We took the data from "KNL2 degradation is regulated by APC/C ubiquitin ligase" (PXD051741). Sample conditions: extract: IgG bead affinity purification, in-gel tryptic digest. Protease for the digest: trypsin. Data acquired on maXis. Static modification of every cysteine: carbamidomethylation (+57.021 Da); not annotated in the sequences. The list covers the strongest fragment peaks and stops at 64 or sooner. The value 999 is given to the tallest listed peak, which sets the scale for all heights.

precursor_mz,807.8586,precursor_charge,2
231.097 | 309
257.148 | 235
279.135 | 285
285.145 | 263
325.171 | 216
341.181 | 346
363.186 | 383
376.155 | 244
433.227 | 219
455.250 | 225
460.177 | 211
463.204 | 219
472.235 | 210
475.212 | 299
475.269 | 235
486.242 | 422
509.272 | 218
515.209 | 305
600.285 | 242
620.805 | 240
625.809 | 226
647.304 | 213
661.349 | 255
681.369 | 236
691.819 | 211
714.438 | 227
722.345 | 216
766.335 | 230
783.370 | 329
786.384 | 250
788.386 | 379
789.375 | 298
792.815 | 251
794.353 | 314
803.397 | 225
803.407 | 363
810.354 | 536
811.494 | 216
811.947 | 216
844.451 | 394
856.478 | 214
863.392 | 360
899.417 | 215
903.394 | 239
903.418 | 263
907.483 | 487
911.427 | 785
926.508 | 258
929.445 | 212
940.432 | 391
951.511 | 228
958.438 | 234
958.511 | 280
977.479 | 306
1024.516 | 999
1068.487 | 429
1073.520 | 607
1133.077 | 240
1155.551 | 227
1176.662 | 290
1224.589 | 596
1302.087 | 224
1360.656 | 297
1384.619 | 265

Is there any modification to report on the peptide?
No modifications to list.

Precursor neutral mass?
Take the m/z, subtract 1.00728, multiply what remains by 2, and you get 1613.703 Da.

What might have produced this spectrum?
TENDMLQCFIESK
Reliability: confident, 99%

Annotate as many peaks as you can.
[(231.097, "b2"), (363.186, "y3"), (766.335, "y6-NH3"), (783.370, "y6"), (911.427, "y7"), (1024.516, "y8"), (1155.551, "y9"), (1384.619, "y11")]

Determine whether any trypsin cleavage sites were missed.
Zero.